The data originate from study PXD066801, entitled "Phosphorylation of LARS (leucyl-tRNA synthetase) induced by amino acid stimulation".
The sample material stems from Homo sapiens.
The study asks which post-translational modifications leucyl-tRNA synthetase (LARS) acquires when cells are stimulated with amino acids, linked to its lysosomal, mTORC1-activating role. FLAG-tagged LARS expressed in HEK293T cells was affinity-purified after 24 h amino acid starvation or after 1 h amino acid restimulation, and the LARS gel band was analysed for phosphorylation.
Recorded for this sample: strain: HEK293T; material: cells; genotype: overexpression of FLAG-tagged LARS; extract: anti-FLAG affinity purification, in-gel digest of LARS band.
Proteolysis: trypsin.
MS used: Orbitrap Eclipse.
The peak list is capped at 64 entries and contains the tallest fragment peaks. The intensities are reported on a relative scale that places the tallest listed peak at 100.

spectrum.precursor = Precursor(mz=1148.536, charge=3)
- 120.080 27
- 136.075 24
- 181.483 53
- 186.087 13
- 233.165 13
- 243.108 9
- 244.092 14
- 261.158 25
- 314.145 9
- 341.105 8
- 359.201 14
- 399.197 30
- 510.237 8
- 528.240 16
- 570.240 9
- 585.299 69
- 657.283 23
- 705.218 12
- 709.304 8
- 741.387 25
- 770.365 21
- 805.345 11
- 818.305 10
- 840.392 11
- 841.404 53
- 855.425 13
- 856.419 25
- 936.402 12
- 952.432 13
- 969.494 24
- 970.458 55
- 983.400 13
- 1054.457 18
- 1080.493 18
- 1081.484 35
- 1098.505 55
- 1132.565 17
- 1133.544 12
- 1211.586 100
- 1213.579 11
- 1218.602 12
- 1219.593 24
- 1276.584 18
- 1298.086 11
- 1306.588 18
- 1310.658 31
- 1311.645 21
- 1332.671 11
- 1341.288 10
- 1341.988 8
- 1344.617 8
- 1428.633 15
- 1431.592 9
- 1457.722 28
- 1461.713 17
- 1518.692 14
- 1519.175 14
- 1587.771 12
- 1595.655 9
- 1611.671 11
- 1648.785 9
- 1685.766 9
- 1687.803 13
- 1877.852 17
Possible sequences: {"FLVPDMMDDIC[Carbamidomethyl]QEQFLELSYLN[Deamidated]GVPEPSR": "very likely, 85%"}
PTMs: carbamidomethylation on C11 and deamidation on N22
Formula: C152H231N35O50S3
Calculated mass: 3442.5771 Da
Intensity explained: 26%
Bonds covered: 11 of 28
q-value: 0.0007
Organism: Homo sapiens
Measured neutral mass: 3442.586 Da
Stretches of unproven order: V3-L16, G23-V24, P25-E26, P27-R29
Annotated peaks:
  359.201 y3
  585.299 y5
  741.387 y7
  856.419 y8
  969.494 y9
  1132.565 y10
  1219.593 y11
  1332.671 y12
  1461.713 y13
  1648.785 y28^2
  261.158 b2
  233.165 a2
  705.218 PDMMDD internal
  120.080 immonium F
  136.075 immonium Y